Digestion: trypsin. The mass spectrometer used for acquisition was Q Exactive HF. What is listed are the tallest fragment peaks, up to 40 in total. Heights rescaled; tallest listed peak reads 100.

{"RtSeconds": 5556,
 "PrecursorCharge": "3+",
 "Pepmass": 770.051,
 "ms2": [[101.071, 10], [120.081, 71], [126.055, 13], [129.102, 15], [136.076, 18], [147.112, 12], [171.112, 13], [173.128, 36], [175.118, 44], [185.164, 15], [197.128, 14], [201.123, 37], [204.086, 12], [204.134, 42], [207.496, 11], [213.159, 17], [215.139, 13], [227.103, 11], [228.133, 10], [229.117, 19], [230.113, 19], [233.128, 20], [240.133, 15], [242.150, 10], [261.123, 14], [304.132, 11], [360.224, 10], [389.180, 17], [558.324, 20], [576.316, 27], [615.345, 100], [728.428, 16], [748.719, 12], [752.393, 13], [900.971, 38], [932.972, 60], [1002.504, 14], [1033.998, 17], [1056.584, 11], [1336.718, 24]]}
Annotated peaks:
147.112	y1
204.134	y2
360.224	y4
558.324	y6
615.345	y7
728.428	y8
932.972	y18²⁺
1033.998	y20²⁺
242.150	b3
129.102	y1-H2O
900.971	y18-CH4SO²⁺
101.071	a2
748.719	p-CH4SO³⁺
171.112	int GL
173.128	int LS-CO
201.123	int LS
120.081	F immonium
Peptide: AGLSDPNRPSGSFM(+15.99)FLGPTGVGK
Assignment confidence: 90%
Mods: oxidation on M14
Chemical formula: C101H158N28O32S
Monoisotopic mass: 2307.1318 Da
Bond coverage: 8 of 22
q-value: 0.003